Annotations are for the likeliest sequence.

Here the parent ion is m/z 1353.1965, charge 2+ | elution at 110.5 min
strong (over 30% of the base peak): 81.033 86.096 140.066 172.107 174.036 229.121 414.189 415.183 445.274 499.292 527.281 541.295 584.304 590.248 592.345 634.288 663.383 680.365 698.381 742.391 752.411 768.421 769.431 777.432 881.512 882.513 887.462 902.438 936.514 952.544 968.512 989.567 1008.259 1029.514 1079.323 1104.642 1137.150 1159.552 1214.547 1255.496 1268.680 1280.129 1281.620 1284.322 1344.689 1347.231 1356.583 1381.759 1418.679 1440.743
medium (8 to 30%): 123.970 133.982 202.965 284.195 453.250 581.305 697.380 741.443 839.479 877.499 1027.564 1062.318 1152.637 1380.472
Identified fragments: y4 at 445.274; y5 at 592.345; y6 at 663.383; y7 at 777.432; y9 at 989.567; y10 at 1152.637; b5 at 527.281; b6 at 584.304; b7 at 697.380; b8 at 768.421; b9 at 881.512; b10 at 952.544; b7-NH3 at 680.365; parent-NH3 2+ at 1344.689; internal LGL at 284.195; imm. L/I at 86.096
Call: ANIDLGLALAEDEIDYLVNAFQGLK [probable]
Chemical formula: C122H193N29O40
Intensity explained: 29%
Cleavages seen: 12 of 24
Observed mass: 2704.378 Da
Order not fixed by the main ion series: A1-L5, E11-D15, L17-V18, Q22-K25

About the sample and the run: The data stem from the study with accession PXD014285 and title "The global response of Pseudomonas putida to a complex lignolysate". Material from Pseudomonas putida KT2440 was analysed. Recorded for this sample: strain: KT2440; material: cell pellet; time: 10 hours. Proteins were cut into peptides with trypsin. MS used: 6550 iFunnel Q-TOF LC/MS.